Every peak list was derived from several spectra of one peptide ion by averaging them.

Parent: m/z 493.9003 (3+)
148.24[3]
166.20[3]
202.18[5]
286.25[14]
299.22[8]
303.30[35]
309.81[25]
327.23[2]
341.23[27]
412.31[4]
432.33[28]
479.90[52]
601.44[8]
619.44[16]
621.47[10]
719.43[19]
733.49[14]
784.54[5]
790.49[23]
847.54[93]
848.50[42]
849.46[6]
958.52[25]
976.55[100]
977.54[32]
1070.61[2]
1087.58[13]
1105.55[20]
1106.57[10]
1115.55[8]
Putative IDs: {"NLFEEGGDWERK": "99%"}
Modifications: none
Formula: C65H94N18O22
Intensity explained: 85%
Bonds covered: 8 of 11
Order not shown by the fragments: N1-F3, R11-K12
Peak labels:
148.24[3] (?)
166.20[3] (?)
202.18[5] (?)
286.25[14] (y2-NH3)
299.22[8] (?)
303.30[35] (y2)
309.81[25] (y4(2+))
327.23[2] (?)
341.23[27] (?)
412.31[4] (?)
432.33[28] (y3)
479.90[52] (y8-H2O(2+))
601.44[8] (y4-NH3)
619.44[16] (?)
621.47[10] (?)
719.43[19] (a7)
733.49[14] (y5)
784.54[5] (?)
790.49[23] (y6)
847.54[93] (y7)
848.50[42] (y7 M+1)
849.46[6] (?)
958.52[25] (y8-H2O)
976.55[100] (y8)
977.54[32] (y8 M+1)
1070.61[2] (?)
1087.58[13] (y9-H2O)
1105.55[20] (y9)
1106.57[10] (y9 M+1)
1115.55[8] (?)

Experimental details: Species of origin: Zea mays. Acquired with HCD fragmentation. Fragment masses are of low resolution, good to about 0.5 m/z.